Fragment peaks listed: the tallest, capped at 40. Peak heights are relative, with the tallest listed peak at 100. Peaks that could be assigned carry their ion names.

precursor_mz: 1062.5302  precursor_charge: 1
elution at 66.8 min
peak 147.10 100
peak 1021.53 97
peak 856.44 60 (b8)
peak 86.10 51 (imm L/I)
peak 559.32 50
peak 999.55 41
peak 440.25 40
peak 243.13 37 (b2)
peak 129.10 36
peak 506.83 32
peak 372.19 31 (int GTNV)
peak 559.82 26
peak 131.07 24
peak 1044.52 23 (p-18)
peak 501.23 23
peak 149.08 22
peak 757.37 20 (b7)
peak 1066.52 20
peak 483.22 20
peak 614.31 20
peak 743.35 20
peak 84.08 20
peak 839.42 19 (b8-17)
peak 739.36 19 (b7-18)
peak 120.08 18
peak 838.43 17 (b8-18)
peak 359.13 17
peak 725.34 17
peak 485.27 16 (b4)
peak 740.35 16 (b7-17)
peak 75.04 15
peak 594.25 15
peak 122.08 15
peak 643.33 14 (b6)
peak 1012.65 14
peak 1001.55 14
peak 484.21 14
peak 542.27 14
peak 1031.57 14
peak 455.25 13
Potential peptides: {"LEIEGTNVST": "99%"}
Molecular formula: C44H75N11O19
Monoisotopic mass: 1061.5241 Da
Precursor mass error: -1.1 ppm
Share of listed intensity explained: 30%
Backbone bonds with an ion: 5 of 9
From protein: Cilia- and flagella-associated protein 20 (CFAP20, Q9Y6A4)
Location: 47-56
Organism: Homo sapiens
Observed mass: 1061.523 Da
Residues whose order the peaks leave open: L1-E2, I3-E4, G5-T6, S9-T10

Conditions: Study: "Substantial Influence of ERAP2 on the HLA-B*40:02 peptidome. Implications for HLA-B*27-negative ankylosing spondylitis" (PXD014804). Sample organism: Homo sapiens. Sample conditions: strain: HMy2.C1R transfected with HLA-B*40:02; material: B lymphoblastoid cells; extract: HLA class I-bound peptides (W6/32 immunoaffinity, acid elution). The spectra come from peptides that were not subjected to protease digestion. Instrument = Q Exactive; fragmentation = HCD.